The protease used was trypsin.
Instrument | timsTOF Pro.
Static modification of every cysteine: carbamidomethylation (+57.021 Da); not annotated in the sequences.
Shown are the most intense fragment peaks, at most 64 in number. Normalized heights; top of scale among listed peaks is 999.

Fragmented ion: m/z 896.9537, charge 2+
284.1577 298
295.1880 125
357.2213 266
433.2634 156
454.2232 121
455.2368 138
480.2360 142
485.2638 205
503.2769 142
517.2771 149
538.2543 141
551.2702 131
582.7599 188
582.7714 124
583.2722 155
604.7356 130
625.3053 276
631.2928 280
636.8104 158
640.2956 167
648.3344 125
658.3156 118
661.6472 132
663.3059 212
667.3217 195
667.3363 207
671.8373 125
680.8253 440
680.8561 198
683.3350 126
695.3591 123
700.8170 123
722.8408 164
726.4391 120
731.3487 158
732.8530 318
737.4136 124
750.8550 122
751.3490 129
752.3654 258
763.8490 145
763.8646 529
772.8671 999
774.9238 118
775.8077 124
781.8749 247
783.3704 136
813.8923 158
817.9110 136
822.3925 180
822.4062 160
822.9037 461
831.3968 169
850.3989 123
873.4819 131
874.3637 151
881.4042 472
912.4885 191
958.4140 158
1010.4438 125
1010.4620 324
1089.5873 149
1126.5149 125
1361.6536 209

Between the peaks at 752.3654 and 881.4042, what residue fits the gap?
Taking the difference yields 129.0388, in agreement with glutamate (E), residue mass 129.0426.

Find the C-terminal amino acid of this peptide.
It is leucine or isoleucine (L/I).

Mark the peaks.
b14-H2O^2 at 772.8671, b7 at 881.4042, b12^2 at 680.8253, b8 at 1010.4620, b11^2 at 631.2928, b6 at 752.3654, b14^2 at 781.8749, y9 at 912.4885, b15^2 at 831.3968, b15-H2O^2 at 822.4062, b13^2 at 731.3487, y4 at 433.2634, b10^2 13C at 583.2722, b12-H2O^2 at 671.8373, b10^2 at 582.7714, y7 at 726.4391

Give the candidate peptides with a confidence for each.
CDLHLLEEGPPVTTVL (prob. 0.99)

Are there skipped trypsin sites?
No missed cleavages.

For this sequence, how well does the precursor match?
m/z calculated: 896.9611. Resulting error: -8.3 ppm.